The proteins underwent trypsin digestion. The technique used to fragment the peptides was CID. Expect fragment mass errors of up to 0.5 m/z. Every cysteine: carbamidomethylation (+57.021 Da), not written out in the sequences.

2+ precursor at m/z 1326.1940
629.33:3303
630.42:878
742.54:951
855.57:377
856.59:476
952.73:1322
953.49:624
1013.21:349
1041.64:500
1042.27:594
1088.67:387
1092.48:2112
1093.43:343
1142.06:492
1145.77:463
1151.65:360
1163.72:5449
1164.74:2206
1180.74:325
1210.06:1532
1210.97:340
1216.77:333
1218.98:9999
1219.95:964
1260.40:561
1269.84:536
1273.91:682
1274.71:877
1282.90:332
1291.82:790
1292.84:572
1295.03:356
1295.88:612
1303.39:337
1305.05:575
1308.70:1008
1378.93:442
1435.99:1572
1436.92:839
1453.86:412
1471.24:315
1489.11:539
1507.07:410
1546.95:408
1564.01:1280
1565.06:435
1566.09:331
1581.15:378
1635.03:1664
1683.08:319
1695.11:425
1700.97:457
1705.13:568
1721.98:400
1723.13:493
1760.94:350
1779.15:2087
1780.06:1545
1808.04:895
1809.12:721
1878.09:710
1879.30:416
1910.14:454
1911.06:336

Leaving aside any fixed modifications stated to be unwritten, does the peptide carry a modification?
No modification to report.

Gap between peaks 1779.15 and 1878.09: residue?
The difference is 98.94, which corresponds to valine (V), residue mass 99.07.

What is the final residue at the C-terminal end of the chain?
The residue is arginine (R).

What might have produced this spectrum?
NTPGVTGFVGSAGAGSKPNPLLPEEVR
Estimated confidence: almost certain, 99%

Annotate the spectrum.
629.33 = y5, 630.42 = y5 M+1, 742.54 = y6, 856.59 = b9-NH3, 952.73 = y8, 1013.21 = y20^2, 1041.64 = y21^2, 1088.67 = b12, 1092.48 = y22^2, 1163.72 = y10, 1164.74 = y10 M+1, 1210.06 = y25-H2O^2, 1216.77 = b14, 1218.98 = y25^2, 1291.82 = y11, 1292.84 = y11 M+1, 1378.93 = y12, 1435.99 = y13, 1436.92 = y13 M+1, 1507.07 = y14, 1546.95 = y15-NH3, 1564.01 = y15, 1565.06 = y15 M+1, 1635.03 = y16, 1683.08 = b19-NH3, 1721.98 = y17, 1723.13 = y17 M+1, 1779.15 = y18, 1780.06 = y18 M+1, 1878.09 = y19, 1910.14 = b21, 1911.06 = b21 M+1

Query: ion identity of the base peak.
Ion: y25^2. m/z: 1218.98. Corresponds to the last 25 residues (PGVTGFVGSAGAGSKPNPLLPEEVR), charge 2+.